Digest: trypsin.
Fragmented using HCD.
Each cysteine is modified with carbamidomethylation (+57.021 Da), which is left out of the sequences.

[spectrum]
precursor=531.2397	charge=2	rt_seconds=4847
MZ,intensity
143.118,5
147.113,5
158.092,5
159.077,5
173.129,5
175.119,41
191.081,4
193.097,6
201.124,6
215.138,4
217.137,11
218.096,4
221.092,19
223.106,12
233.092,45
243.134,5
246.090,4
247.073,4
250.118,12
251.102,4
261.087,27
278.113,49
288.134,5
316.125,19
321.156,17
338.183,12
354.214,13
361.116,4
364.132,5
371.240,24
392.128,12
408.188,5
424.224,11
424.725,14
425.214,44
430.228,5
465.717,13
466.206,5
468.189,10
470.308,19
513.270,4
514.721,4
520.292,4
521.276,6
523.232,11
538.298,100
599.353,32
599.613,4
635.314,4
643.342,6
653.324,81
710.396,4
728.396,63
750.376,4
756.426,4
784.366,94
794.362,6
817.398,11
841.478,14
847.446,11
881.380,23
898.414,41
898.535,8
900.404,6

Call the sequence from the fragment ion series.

In neutral form, the 2+ precursor at m/z 531.2397 has a mass of 1060.465 Da.

The y ions, taken from the C-terminus, build up from water plus a proton (19.018):
y1 175.119: +156.101 = R
y2 338.183: +163.064 = Y
y3 425.214: +87.031 = S
y4 538.298: +113.084 = L/I
y5 653.324: +115.026 = D
y6 784.366: +131.042 = M
y7 898.414: +114.048 = N
Last y -> MH+ (whole peptide): 163.06 = Y

Spectrum assigned to YNMDLSYR (calc. 1060.465 Da). The ladders do not distinguish L from I.

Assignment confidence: firm
Peak identities:
175.119  y1
338.183  y2
425.214  y3
538.298  y4
653.324  y5
784.366  y6
898.414  y7
278.113  b2
158.092  y1-17
321.156  y2-17
408.188  y3-17
520.292  y4-18
521.276  y4-17
635.314  y5-18
881.380  y7-17
261.087  b2-17
392.128  b3-17
250.118  a2
173.129  LS-28 internal
201.124  LS internal
218.096  NM-28 internal
223.106  SY-28 internal
233.092  SY-18 internal
246.090  NM internal
247.073  MD internal
251.102  SY internal
361.116  NMD internal